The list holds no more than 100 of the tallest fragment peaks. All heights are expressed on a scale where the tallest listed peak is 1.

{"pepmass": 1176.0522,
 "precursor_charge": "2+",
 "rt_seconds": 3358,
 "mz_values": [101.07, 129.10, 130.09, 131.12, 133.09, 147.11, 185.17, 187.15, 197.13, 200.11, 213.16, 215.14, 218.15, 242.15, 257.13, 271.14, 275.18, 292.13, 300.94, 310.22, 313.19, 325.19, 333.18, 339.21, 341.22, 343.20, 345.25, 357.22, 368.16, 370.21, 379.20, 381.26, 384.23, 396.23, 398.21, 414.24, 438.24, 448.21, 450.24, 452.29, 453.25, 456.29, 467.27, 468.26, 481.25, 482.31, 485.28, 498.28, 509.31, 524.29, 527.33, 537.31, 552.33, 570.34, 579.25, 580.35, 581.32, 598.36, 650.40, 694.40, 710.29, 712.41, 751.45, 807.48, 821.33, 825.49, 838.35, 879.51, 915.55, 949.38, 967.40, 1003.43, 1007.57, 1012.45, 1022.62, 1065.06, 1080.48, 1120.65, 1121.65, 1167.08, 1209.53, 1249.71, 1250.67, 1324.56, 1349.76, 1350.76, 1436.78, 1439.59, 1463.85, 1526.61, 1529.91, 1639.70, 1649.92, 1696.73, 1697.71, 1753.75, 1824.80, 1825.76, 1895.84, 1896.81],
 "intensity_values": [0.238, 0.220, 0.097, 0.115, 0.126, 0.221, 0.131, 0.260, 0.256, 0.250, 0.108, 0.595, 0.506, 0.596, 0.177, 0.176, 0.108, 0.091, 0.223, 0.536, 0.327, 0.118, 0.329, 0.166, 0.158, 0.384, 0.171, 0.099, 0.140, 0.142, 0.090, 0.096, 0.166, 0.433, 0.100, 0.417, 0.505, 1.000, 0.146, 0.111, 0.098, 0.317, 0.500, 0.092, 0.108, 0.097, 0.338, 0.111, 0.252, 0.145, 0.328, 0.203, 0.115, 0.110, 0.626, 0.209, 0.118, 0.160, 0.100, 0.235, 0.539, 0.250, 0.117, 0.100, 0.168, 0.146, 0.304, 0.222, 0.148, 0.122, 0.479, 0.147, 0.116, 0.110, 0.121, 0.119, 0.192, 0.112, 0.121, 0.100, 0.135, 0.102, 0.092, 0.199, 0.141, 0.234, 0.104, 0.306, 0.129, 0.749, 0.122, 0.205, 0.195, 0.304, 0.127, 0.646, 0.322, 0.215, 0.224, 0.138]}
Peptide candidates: {"ITIQAAGGLSDDEIEQMMN[Deamidated]DAK": "secure"}
Monoisotopic mass: 2350.0668 Da; Mass error: +9.8 ppm; Matched intensity: 64%; Neutral mass: 2350.090 Da; Residues whose order the peaks leave open: I1-T2
Fragment annotation: y4 448.21, y13 1526.61, y16 1753.75, y5 579.25, int(IQ) 242.15, b2 215.14, y6 710.29, b3-18 310.22, y2 218.15, y8 967.40, int(TIQA) 414.24, int(TIQ) 343.20, y3 333.18, b5 527.33, int(IQA) 313.19, y17 1824.80, b4 456.29, y12 1439.59, y7 838.35, y15 1696.73, a2 187.15, b2-18 197.13, b5-18 509.31, int(QA) 200.11, b8 712.41, immonium Q 101.07, b8-18 694.40, y18 1895.84, y1 147.11, y1-18 129.10, b6-18 580.35, y14 1639.70, y11 1324.56, y9 1080.48, int(AAGG) 257.13, int(QAA) 271.14, y7-17 821.33, int(IQAA) 384.23, b6 598.36, y19-18(2+) 1003.43, b9 825.49, y10 1209.53, y8-18 949.38, int(TIQ-18) 325.19, y19(2+) 1012.45, b9-18 807.48, y1-17 130.09

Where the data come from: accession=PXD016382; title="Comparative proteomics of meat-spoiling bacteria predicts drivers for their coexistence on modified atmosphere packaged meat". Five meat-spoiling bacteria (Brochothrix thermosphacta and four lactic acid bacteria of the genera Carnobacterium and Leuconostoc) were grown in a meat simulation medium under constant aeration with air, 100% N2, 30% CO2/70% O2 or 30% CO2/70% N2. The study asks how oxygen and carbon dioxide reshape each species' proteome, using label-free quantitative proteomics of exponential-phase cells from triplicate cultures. Sample details: material: bacterial cells; medium: meat simulation medium; time: exponential growth phase. The proteins underwent trypsin digestion. The fragmentation method was HCD, and the measurements were made on Q Exactive HF-X.